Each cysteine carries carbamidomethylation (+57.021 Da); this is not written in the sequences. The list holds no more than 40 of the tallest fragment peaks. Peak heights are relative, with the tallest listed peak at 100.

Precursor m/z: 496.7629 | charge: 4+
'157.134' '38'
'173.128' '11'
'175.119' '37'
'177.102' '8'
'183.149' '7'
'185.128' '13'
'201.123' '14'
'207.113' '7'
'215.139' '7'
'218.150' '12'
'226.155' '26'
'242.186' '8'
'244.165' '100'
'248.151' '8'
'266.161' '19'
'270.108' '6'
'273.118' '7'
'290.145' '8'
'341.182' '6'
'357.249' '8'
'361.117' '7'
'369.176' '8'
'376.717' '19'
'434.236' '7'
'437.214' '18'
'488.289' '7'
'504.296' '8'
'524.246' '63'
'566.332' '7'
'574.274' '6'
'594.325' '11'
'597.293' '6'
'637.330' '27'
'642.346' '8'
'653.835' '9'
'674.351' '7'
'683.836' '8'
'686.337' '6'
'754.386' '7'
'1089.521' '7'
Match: HKPIDYPKPDGVLSFDR
Reliability: strong, 90%
Runners-up: none close
Modified residues: none
Explained intensity: 39%
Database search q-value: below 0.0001
Measured neutral mass: 1983.022 Da
Order taken from the database: H1-K2, P3-Y6, P7-V12
Peak identities: 175.119 (y1), 248.151 (b2-18), 266.161 (b2), 270.108 (int PDG), 273.118 (y2-17), 290.145 (y2), 341.182 (int KPD), 369.176 (int PDGV), 437.214 (y3), 524.246 (y4), 594.325 (int PKPDGV), 637.330 (y5), 674.351 (b12^2), 754.386 (b6)

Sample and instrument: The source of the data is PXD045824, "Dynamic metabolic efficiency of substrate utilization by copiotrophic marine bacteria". Organisms in this study: Alteromonas macleodii and Ruegeria pomeroyi DSS-3. Sample details: strain: DSS-3; material: cells; medium: glucose + acetate. The digesting enzyme was trypsin. The mass spectrometer was Orbitrap Fusion.